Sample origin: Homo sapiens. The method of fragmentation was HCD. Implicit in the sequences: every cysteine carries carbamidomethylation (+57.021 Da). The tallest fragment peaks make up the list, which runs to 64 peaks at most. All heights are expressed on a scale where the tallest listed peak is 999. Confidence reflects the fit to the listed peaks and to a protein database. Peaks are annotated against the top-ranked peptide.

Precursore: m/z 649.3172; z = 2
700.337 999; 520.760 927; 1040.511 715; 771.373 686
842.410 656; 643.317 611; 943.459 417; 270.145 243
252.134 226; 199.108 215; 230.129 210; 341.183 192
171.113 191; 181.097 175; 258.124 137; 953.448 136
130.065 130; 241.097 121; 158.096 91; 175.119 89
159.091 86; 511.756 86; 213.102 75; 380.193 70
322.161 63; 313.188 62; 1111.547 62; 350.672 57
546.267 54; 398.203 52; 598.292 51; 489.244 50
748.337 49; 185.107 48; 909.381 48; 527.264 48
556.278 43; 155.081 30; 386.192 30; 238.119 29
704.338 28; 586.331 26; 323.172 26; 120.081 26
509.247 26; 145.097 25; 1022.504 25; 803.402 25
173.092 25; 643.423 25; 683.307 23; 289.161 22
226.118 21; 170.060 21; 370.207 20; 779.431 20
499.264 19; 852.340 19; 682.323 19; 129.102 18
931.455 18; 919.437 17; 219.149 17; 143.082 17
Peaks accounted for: y1 175.119, y5 489.244, y6 546.267, y7 643.317, y7 2+ 322.161, y8 700.337, y8 2+ 350.672, y9 771.373, y9 2+ 386.192, y10 842.410, y11 943.459, y12 1040.511, y12 2+ 520.760, y13 1111.547, y13 2+ 556.278, b2 258.124, b5 527.264, b6 598.292, y8-H2O 682.323, y8-NH3 683.307, y12-H2O 1022.504, y12-H2O 2+ 511.756, b5-H2O 509.247, a2 230.129, a5 499.264, int. AA 143.082, int. TA-CO 145.097, int. GP 155.081, int. PT-CO 171.113, int. TA 173.092, int. PT-H2O 181.097, int. PT 199.108, int. AGP 226.118, int. APT-H2O 252.134, int. APT 270.145, int. APTA 341.183, int. PTAAG 398.203, immonium W 159.091
Match: WAPTAAGPGGGAER
Confidence: 0.99
Elemental formula: C56H84N18O18
Calculated monoisotopic mass: 1296.6211 Da
Cleavages seen: 10 of 13
From protein: Peroxisomal leader peptide-processing protease (TYSND1, Q2T9J0)
Protein positions: 87-100